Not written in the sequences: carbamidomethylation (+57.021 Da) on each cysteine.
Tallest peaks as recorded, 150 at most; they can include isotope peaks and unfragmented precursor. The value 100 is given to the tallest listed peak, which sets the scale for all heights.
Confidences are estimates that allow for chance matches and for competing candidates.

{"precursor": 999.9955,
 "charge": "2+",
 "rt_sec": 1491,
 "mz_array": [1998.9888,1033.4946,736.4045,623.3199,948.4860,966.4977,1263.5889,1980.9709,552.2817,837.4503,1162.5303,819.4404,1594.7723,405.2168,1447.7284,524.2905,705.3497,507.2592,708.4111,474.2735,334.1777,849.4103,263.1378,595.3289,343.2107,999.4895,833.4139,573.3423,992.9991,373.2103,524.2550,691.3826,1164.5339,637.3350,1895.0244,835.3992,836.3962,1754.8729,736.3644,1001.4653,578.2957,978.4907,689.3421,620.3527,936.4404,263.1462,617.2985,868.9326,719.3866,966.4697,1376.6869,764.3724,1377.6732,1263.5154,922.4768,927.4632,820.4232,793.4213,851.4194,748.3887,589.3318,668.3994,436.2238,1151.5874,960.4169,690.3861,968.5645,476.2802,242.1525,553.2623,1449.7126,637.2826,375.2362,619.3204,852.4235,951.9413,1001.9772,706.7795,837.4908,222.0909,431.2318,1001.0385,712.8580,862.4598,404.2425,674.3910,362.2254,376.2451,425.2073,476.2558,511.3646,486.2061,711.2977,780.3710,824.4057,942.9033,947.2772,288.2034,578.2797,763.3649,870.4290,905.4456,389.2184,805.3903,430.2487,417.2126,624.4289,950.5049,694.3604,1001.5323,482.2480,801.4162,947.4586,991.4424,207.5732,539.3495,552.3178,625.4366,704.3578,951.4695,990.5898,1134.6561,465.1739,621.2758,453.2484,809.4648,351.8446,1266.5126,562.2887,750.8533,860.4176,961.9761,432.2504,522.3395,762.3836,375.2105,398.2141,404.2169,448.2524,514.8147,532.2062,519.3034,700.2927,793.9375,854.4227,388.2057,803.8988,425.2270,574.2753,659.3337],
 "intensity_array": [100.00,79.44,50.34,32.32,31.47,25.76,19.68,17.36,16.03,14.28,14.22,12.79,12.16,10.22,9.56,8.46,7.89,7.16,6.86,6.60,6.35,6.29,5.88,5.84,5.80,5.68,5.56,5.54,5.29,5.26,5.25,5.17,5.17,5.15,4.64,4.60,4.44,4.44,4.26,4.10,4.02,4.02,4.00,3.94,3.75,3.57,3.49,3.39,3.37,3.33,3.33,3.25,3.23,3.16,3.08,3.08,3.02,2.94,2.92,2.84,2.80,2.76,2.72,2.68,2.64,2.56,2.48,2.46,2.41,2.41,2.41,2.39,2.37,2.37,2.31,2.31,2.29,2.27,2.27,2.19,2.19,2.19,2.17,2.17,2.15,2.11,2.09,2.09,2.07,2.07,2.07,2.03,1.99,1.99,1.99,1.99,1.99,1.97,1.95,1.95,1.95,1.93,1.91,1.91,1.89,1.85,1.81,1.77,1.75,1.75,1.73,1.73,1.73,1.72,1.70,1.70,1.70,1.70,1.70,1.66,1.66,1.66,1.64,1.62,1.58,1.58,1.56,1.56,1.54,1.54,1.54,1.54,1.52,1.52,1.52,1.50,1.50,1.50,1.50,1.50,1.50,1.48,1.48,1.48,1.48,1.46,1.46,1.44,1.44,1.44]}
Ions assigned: 288.2034 y2; 375.2362 y3; 432.2504 y4; 705.3497 y7; 762.3836 y8; 849.4103 y9; 936.4404 y10; 1033.4946 y11; 1162.5303 y12; 1263.5889 y13; 1376.6869 y14; 1447.7284 y15; 1594.7723 y16; 833.4139 y17^2; 868.9326 y18^2; 263.1378 b2; 334.1777 b3; 405.2168 b4; 552.2817 b5; 623.3199 b6; 736.4045 b7; 837.4503 b8; 966.4977 b9; 824.4057 y17-H2O^2; 860.4176 y18-NH3^2; 819.4404 b8-H2O; 948.4860 b9-H2O; 524.2905 a5; 595.3289 a6; 708.4111 a7; 1998.9888 prec
Possible identities:
1) VYAAFALTEPSSGSDAGSIR | near certain, 99%
PTMs: none | Elemental formula: C87H135N23O31 | Mass error: +3.5 ppm | Intensity explained: 61% | Backbone bonds with an ion: 15 of 19 | Neutral mass: 1997.976 Da | Order taken from the database: V1-Y2, S14-A16, I19-R20

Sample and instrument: Peptides were produced with trypsin as the protease. The measurements were made on timsTOF Pro.